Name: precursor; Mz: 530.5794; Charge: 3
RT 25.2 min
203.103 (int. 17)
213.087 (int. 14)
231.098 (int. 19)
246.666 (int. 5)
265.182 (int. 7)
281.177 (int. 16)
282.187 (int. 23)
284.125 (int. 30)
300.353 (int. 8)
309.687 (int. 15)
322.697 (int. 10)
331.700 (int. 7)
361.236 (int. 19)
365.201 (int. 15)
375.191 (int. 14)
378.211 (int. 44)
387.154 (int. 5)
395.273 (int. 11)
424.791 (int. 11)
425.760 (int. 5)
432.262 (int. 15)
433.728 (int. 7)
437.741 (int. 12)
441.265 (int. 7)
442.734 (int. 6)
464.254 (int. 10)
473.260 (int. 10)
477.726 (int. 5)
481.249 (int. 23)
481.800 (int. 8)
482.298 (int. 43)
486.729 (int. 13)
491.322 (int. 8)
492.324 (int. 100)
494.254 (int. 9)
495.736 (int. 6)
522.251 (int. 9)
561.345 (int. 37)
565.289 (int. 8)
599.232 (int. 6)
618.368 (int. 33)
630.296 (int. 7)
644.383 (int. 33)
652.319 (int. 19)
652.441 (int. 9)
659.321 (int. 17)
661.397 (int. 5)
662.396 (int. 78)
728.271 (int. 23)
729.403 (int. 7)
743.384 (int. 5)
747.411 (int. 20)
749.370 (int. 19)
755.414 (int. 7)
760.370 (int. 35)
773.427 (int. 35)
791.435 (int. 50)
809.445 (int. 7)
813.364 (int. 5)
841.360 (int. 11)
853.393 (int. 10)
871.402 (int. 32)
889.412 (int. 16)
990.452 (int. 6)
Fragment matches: 265.18 (y3 +GGK[Label:2H(4)]) | 494.25 (y6 +GGD) | 565.29 (y7 +A) | 652.32 (y8 +S) | 749.37 (y9 +P) | 375.19 (y9^2+) | 387.15 (b3 +GR[Label:13C(6)]S[Phospho]) | 599.23 (b5 +PD) | 728.27 (b6 +E) | 841.36 (b7 +L) | 630.30 (b6-H3PO4) | 743.38 (b7-H3PO4) | 813.36 (a7)
Best hit: GR[Label:13C(6)]S[Phospho]PDELPSAGGDGGK[Label:2H(4)], fairly high
Molecular formula: C54[13C]6H95[2H]4N20O28P
Calculated monoisotopic mass: 1588.7128 Da
Error: +2.3 ppm
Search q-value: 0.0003
Organism: Homo sapiens
Neutral mass: 1588.716 Da
Stretches of unproven order: G1-S3, P4-D5, G11-D13, G14-K16

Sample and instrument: The sample is from Homo sapiens. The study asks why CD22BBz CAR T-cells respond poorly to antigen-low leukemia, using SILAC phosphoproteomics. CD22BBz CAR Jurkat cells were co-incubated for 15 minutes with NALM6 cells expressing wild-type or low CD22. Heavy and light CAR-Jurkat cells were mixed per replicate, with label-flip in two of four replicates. Sample conditions: strain: Jurkat (CD22BBz CAR clone) co-incubated with NALM6; material: cells; time: 15 min co-incubation; extract: phosphopeptides (TiO2 and Fe-NTA enrichment); fraction: high pH fraction 6. Digestion enzyme: trypsin. Acquisition: HCD on Q Exactive HF-X.